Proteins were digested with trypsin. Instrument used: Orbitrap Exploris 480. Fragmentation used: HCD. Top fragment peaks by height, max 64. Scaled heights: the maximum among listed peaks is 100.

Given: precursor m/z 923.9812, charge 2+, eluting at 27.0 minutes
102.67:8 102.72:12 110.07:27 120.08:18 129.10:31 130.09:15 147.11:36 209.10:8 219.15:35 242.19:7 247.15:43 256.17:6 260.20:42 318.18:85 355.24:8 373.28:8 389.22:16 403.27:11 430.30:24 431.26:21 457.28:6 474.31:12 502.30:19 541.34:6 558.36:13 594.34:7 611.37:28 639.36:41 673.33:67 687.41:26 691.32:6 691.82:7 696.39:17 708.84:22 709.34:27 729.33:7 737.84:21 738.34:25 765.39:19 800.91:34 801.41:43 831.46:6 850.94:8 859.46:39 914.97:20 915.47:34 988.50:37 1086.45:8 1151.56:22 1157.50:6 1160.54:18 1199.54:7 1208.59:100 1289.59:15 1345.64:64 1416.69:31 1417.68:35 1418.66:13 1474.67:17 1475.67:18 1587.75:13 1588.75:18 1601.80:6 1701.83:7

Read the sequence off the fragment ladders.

The precursor at m/z 923.9812, charge 2+, has a neutral mass of 1845.948 Da.

We read the y series from the C-terminus, starting from water plus a proton (19.018):
y1 147.11: +128.09 = K
y2 260.20: +113.09 = L/I
y3 373.28: +113.08 = L/I
y4 430.30: +57.02 = G
y5 558.36: +128.06 = Q
y6 687.41: +129.05 = E
y? 1151.56: +464.15 = a gap, left open
y? 1208.59: +57.03 = G
y? 1345.64: +137.05 = H
y? 1416.69: +71.05 = A
Whole peptide (MH+) minus the last y ion: 430.27 = a gap, left open

From the N-terminus, the b series, with one proton (1.007) as its origin:
b2 247.15: +246.14 = maybe F + V; order not shown
b3 318.18: +71.03 = A
b5 502.30: +184.12 = maybe A + L/I; order not shown
b6 639.36: +137.06 = H
b7 696.39: +57.03 = G
b8 859.46: +163.07 = Y
b9 988.50: +129.04 = E
b11 1160.54: +172.04 = maybe D + G; order not shown
b12 1289.59: +129.05 = E
b14 1474.67: +185.08 = maybe A + N, or G + Q; order not shown
b15 1587.75: +113.08 = L/I
Gap from the last b ion to MH+ - H2O: 241.19 = maybe K + L/I; order not shown

The complement of y 1416.69 lies 113.09 from b 318.18: L/I

So far the sequence reads {246.14}ALAHGYE{172.04}EQGLLK, with masses in place of the unread parts. I and L are not distinguished.

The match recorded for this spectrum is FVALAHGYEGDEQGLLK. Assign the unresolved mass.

246.14 = FV (calculated 246.137)
172.04 = GD (calculated 172.048)
The whole peptide comes to 1845.926 Da, against 1845.948 measured.

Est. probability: 99%
Matched peaks: 110.07 [Imm-H] | 120.08 [Imm-F] | 129.10 [y1-H2O+] | 130.09 [y1-NH3+] | 147.11 [y1+] | 209.10 [int. AH] | 219.15 [a2+] | 242.19 [y2-H2O+] | 247.15 [b2+] | 256.17 [int. ALA] | 260.20 [y2+] | 318.18 [b3+] | 355.24 [int. VALA] | 373.28 [y3+] | 430.30 [y4+] | 474.31 [a5+] | 502.30 [b5+] | 541.34 [y5-NH3+] | 558.36 [y5+] | 611.37 [a6+] | 639.36 [b6+] | 673.33 [y12++] | 687.41 [y6+] | 696.39 [b7+] | 708.84 [y13++] | 709.34 [y13++ iso1] | 729.33 [b14-NH3++] | 737.84 [b14++] | 738.34 [b14++ iso1] | 765.39 [y14++] | 800.91 [y15++] | 801.41 [y15++ iso1] | 831.46 [a8+] | 859.46 [b8+] | 914.97 [prec-H2O++] | 915.47 [prec-NH3++] | 988.50 [b9+] | 1151.56 [y10+] | 1160.54 [b11+] | 1208.59 [y11+] | 1289.59 [b12+] | 1345.64 [y12+] | 1416.69 [y13+] | 1474.67 [b14+] | 1475.67 [b14+ iso1] | 1587.75 [b15+] | 1588.75 [b15+ iso1]